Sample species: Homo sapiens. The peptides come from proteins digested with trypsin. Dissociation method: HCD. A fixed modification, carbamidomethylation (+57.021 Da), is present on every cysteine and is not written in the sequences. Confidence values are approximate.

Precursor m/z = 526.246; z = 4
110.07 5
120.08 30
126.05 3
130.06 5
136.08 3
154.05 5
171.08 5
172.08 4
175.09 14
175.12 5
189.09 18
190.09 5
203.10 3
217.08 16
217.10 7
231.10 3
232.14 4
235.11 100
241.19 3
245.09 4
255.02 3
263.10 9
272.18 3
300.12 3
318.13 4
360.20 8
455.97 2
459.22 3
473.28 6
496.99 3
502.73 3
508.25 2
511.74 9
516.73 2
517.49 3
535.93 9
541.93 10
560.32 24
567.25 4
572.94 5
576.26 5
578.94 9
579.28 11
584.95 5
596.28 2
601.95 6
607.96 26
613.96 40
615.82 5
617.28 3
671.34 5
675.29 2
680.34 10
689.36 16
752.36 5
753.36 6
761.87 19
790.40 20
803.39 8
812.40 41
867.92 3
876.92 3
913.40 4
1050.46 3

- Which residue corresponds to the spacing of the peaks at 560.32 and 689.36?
  The difference is 129.04, which corresponds to glutamate (E), residue mass 129.04.

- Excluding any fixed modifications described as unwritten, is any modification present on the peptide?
  None.

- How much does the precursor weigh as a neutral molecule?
  M = (m/z − 1.00728) × 4 = 2100.955 Da.

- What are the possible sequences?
  DFSETYERFHTESLQGR, probability 99%

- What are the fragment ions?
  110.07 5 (Imm-H)
120.08 30 (Imm-F)
126.05 3 (unassigned)
130.06 5 (unassigned)
136.08 3 (Imm-Y)
154.05 5 (unassigned)
171.08 5 (unassigned)
172.08 4 (unassigned)
175.09 14 (unassigned)
175.12 5 (y1)
189.09 18 (internal SE-28)
190.09 5 (unassigned)
203.10 3 (internal ET-28)
217.08 16 (internal SE)
217.10 7 (unassigned)
231.10 3 (internal ET)
232.14 4 (y2)
235.11 100 (a2)
241.19 3 (unassigned)
245.09 4 (b2-18)
255.02 3 (unassigned)
263.10 9 (b2)
272.18 3 (unassigned)
300.12 3 (internal SET-18)
318.13 4 (internal SET)
360.20 8 (y3)
455.97 2 (unassigned)
459.22 3 (unassigned)
473.28 6 (y4)
496.99 3 (unassigned)
502.73 3 (unassigned)
508.25 2 (y12(3+))
511.74 9 (unassigned)
516.73 2 (unassigned)
517.49 3 (unassigned)
535.93 9 (unassigned)
541.93 10 (y13(3+))
560.32 24 (y5)
567.25 4 (unassigned)
572.94 5 (unassigned)
576.26 5 (unassigned)
578.94 9 (unassigned)
579.28 11 (unassigned)
584.95 5 (y14(3+))
596.28 2 (internal YERF)
601.95 6 (unassigned)
607.96 26 (unassigned)
613.96 40 (y15(3+))
615.82 5 (y10(2+))
617.28 3 (unassigned)
671.34 5 (y6-18)
675.29 2 (unassigned)
680.34 10 (y11(2+))
689.36 16 (y6)
752.36 5 (unassigned)
753.36 6 (y12-17(2+))
761.87 19 (y12(2+))
790.40 20 (y7)
803.39 8 (y13-18(2+))
812.40 41 (y13(2+))
867.92 3 (y14-18(2+))
876.92 3 (y14(2+))
913.40 4 (unassigned)
1050.46 3 (unassigned)

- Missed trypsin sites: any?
  The peptide has 1, after R8.